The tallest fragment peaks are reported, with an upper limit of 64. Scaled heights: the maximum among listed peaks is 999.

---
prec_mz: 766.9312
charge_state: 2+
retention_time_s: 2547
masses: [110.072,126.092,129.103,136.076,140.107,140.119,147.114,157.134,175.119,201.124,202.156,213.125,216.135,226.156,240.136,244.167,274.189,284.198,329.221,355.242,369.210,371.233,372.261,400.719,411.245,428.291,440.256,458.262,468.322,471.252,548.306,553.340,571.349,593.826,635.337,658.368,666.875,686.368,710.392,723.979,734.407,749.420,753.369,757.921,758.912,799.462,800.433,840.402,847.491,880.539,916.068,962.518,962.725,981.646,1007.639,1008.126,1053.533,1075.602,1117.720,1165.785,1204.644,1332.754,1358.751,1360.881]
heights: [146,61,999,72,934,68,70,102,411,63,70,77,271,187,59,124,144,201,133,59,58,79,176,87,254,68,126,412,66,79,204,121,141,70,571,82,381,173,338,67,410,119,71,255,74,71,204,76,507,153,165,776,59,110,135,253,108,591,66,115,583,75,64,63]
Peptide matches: {"LSKELDLVSHHVR": "confident, 99%"}
Elemental formula: C67H113N21O20
Theoretical neutral mass: 1531.8471 Da
Precursor error: +0.5 ppm
Explained intensity: 58%
Bond coverage: 12 of 12
Source protein: Nucleobindin-2 (NUCB2, P80303)
Organism: Homo sapiens
Observed mass: 1531.848 Da
Peak identities:
- Imm-H, 110.072
- y1, 175.119
- b2, 201.124
- SK internal, 216.135
- y2, 274.189
- b3, 329.221
- KEL internal, 371.233
- y3, 411.245
- b4-H2O, 440.256
- b4, 458.262
- y4, 548.306
- b5-H2O, 553.340
- b5, 571.349
- y10-H2O++, 593.826
- y5, 635.337
- y11-NH3++, 658.368
- y11++, 666.875
- b6, 686.368
- y12++, 710.392
- y6, 734.407
- prec-H2O++, 757.921
- b7, 799.462
- y7, 847.491
- y8, 962.518
- y9, 1075.602
- y10, 1204.644
- y11, 1332.754
- b12, 1358.751

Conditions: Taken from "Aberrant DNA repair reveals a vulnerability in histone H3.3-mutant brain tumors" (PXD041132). Sample source (organism): Homo sapiens. Recorded for this sample: strain: U2OS; material: cells (histone gel bands from total extract). For digestion, trypsin was used. Peptides were fragmented with HCD and the spectra were recorded on Q Exactive HF.